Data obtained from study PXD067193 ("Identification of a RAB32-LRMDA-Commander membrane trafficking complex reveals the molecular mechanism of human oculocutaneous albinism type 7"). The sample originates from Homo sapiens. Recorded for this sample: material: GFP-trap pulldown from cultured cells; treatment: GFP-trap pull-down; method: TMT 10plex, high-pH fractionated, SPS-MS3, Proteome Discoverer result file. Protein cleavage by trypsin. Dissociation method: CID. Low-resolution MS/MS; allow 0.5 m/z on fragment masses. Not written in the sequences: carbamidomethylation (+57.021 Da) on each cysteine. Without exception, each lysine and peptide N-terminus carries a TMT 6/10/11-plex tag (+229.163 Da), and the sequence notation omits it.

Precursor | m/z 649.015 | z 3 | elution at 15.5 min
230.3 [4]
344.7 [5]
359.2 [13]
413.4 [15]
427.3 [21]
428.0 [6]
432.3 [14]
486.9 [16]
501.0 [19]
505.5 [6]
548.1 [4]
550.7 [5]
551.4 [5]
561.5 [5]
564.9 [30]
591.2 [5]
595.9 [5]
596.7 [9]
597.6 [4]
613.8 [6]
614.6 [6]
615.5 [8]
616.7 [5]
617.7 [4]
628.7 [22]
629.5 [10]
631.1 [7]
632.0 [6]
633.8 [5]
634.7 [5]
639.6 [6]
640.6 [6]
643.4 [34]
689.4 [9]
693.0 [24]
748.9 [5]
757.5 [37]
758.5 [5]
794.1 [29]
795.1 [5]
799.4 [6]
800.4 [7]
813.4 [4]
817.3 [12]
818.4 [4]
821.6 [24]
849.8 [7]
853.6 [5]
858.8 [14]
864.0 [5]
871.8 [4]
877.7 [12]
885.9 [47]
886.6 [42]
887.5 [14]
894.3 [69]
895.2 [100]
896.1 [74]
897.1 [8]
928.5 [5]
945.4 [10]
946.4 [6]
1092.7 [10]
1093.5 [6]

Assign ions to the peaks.
359.2 → b1
427.3 → b3(2+)
432.3 → y3
501.0 → b4(2+)
561.5 → y4
564.9 → b5(2+)
615.5 → y9(2+)
628.7 → b6(2+)
643.4 → p-H2O(3+)
689.4 → y5
693.0 → b7(2+)
757.5 → b8(2+)
794.1 → y10(2+)
817.3 → y6
818.4 → y6 13C
821.6 → b9(2+)
853.6 → b3
885.9 → b10(2+)
945.4 → y7
946.4 → y7 13C
1092.7 → y8
1093.5 → y8 13C

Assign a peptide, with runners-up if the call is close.
EKHFQQQEQER (prob. 99%)